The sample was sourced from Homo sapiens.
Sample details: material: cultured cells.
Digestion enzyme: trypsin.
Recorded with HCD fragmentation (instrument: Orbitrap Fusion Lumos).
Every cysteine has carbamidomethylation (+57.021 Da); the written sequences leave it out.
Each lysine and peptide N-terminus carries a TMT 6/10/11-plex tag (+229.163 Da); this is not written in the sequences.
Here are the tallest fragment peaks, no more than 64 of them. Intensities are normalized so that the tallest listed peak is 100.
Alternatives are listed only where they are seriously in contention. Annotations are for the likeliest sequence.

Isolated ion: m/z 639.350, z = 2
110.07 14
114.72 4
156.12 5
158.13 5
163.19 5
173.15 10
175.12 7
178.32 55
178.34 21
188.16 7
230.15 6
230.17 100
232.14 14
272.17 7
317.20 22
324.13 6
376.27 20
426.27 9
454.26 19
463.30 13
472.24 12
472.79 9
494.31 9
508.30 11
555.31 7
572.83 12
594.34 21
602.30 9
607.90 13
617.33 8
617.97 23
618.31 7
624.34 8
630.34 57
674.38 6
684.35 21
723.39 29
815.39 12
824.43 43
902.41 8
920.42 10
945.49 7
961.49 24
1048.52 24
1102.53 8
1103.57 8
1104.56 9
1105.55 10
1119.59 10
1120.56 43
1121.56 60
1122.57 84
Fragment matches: 376.27 y1 | 463.30 y2 | 594.34 y3 | 723.39 y4 | 824.43 y5 | 961.49 y6 | 317.20 b1 | 454.26 b2 | 555.31 b3 | 684.35 b4 | 815.39 b5 | 902.41 b6 | 472.24 y6-18(2+) | 426.27 a2 | 630.34 precursor-18(2+) | 110.07 H immonium | 230.17 cleaved tag
Peptide call: SHTEMSK
Estimated probability: 99%
Runners-up: none in contention
Modifications: only the fixed ones
Intensity explained: 44%
Backbone bonds with an ion: 6 of 6
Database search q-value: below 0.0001
Protein: Rho-associated protein kinase 1 (ROCK1, Q13464)
Residues: 567-573
Protein's organism: Homo sapiens